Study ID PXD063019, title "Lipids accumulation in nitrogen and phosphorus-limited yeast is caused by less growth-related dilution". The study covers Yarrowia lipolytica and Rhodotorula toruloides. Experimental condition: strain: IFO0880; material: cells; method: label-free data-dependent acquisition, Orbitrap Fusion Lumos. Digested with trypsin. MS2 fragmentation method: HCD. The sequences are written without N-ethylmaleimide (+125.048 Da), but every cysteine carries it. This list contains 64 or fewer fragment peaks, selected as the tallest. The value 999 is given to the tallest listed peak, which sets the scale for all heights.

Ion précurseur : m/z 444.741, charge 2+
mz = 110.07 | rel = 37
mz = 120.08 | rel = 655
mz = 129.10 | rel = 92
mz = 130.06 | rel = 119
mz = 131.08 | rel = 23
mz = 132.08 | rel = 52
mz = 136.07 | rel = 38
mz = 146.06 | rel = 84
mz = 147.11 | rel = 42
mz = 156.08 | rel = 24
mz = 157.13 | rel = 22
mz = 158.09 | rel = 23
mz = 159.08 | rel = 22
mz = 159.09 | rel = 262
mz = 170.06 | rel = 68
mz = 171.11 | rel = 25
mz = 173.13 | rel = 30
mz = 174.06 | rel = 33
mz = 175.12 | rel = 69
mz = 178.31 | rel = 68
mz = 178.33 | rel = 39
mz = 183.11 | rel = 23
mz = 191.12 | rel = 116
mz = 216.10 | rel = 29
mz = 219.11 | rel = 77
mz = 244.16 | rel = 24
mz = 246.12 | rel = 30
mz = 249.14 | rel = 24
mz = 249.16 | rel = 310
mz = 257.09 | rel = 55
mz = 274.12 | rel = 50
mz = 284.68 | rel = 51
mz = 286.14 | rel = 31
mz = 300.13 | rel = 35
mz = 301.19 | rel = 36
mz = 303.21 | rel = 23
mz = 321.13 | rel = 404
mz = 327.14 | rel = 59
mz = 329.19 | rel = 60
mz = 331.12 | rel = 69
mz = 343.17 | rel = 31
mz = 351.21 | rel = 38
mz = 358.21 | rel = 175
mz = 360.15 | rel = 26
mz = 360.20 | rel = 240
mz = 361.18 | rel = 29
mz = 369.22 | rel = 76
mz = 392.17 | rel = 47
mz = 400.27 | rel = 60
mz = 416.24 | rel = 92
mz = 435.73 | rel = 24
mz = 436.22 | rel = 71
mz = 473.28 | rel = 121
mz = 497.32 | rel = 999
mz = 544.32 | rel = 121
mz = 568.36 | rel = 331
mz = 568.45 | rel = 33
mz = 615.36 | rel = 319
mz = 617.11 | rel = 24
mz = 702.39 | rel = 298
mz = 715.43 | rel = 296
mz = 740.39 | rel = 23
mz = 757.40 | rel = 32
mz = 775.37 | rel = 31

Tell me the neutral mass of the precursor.
887.467 Da [(m/z − 1.00728) × 2].

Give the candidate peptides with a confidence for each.
[Acetyl]-MFAPPRK [99%]

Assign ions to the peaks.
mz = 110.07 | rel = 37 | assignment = ?
mz = 120.08 | rel = 655 | assignment = Imm-F
mz = 129.10 | rel = 92 | assignment = y(1)-H2O+
mz = 130.06 | rel = 119 | assignment = ?
mz = 131.08 | rel = 23 | assignment = ?
mz = 132.08 | rel = 52 | assignment = ?
mz = 136.07 | rel = 38 | assignment = ?
mz = 146.06 | rel = 84 | assignment = a(1)+
mz = 147.11 | rel = 42 | assignment = y(1)+
mz = 156.08 | rel = 24 | assignment = ?
mz = 157.13 | rel = 22 | assignment = ?
mz = 158.09 | rel = 23 | assignment = ?
mz = 159.08 | rel = 22 | assignment = ?
mz = 159.09 | rel = 262 | assignment = ?
mz = 170.06 | rel = 68 | assignment = ?
mz = 171.11 | rel = 25 | assignment = ?
mz = 173.13 | rel = 30 | assignment = ?
mz = 174.06 | rel = 33 | assignment = b(1)+
mz = 175.12 | rel = 69 | assignment = ?
mz = 178.31 | rel = 68 | assignment = ?
mz = 178.33 | rel = 39 | assignment = ?
mz = 183.11 | rel = 23 | assignment = ?
mz = 191.12 | rel = 116 | assignment = FA-CO internal
mz = 216.10 | rel = 29 | assignment = ?
mz = 219.11 | rel = 77 | assignment = FA internal
mz = 244.16 | rel = 24 | assignment = ?
mz = 246.12 | rel = 30 | assignment = ?
mz = 249.14 | rel = 24 | assignment = ?
mz = 249.16 | rel = 310 | assignment = y(4)++
mz = 257.09 | rel = 55 | assignment = ?
mz = 274.12 | rel = 50 | assignment = ?
mz = 284.68 | rel = 51 | assignment = y(5)++
mz = 286.14 | rel = 31 | assignment = ?
mz = 300.13 | rel = 35 | assignment = ?
mz = 301.19 | rel = 36 | assignment = ?
mz = 303.21 | rel = 23 | assignment = y(2)+
mz = 321.13 | rel = 404 | assignment = b(2)+
mz = 327.14 | rel = 59 | assignment = ?
mz = 329.19 | rel = 60 | assignment = ?
mz = 331.12 | rel = 69 | assignment = ?
mz = 343.17 | rel = 31 | assignment = ?
mz = 351.21 | rel = 38 | assignment = PPR internal
mz = 358.21 | rel = 175 | assignment = y(6)++
mz = 360.15 | rel = 26 | assignment = ?
mz = 360.20 | rel = 240 | assignment = ?
mz = 361.18 | rel = 29 | assignment = ?
mz = 369.22 | rel = 76 | assignment = ?
mz = 392.17 | rel = 47 | assignment = b(3)+
mz = 400.27 | rel = 60 | assignment = y(3)+
mz = 416.24 | rel = 92 | assignment = ?
mz = 435.73 | rel = 24 | assignment = p-H2O++
mz = 436.22 | rel = 71 | assignment = p-NH3++
mz = 473.28 | rel = 121 | assignment = ?
mz = 497.32 | rel = 999 | assignment = y(4)+
mz = 544.32 | rel = 121 | assignment = ?
mz = 568.36 | rel = 331 | assignment = y(5)+
mz = 568.45 | rel = 33 | assignment = ?
mz = 615.36 | rel = 319 | assignment = ?
mz = 617.11 | rel = 24 | assignment = ?
mz = 702.39 | rel = 298 | assignment = ?
mz = 715.43 | rel = 296 | assignment = y(6)+
mz = 740.39 | rel = 23 | assignment = ?
mz = 757.40 | rel = 32 | assignment = ?
mz = 775.37 | rel = 31 | assignment = ?

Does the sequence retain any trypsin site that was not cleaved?
1 missed: after R6.

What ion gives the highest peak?
The signal at m/z 497.32 is annotated y(4)+: the last 4 residues (PPRK), charge 1+.

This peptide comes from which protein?
Decapping nuclease (FGENESH: predicted gene_1.385, A0A0K3C4H9, Rhodotorula toruloides), residues 1 to 7.

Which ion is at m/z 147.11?
m/z 147.11 corresponds to y(1)+, i.e. the last residue (K), charge 1+.